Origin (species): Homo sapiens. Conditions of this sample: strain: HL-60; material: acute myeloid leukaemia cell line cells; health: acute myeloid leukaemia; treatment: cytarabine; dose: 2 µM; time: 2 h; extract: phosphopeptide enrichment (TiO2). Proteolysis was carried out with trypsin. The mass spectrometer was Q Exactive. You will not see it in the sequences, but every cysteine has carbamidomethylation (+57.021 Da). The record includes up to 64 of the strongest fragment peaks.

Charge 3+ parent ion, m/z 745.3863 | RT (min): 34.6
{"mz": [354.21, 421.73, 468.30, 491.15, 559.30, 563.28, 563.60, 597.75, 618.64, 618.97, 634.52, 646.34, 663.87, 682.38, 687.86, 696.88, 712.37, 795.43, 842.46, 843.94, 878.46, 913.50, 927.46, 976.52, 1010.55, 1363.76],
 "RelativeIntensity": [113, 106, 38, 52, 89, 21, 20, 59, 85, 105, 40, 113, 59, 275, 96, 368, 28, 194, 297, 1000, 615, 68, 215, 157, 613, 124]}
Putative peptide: LAPVPS(ph)PEPQKPAPVSPESVK
Probability correct: 90%
PTMs: phosphorylation on S6 | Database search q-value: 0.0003 | Source protein: Chromosome alignment-maintaining phosphoprotein 1 (CHAMP1, Q96JM3) | Location: 199-219
Peaks accounted for: y17-H3PO4++ = 878.46; y10+ = 1010.55; y8+ = 842.46; y13++ = 682.38; y17++ = 927.46; y15++ = 795.43; y19-H3PO4++ = 976.52; y13+ = 1363.76; PQK internal = 354.21; y6+ = 646.34; y8++ = 421.73; y5+ = 559.30; y9+ = 913.50; PS(ph)PE internal = 491.15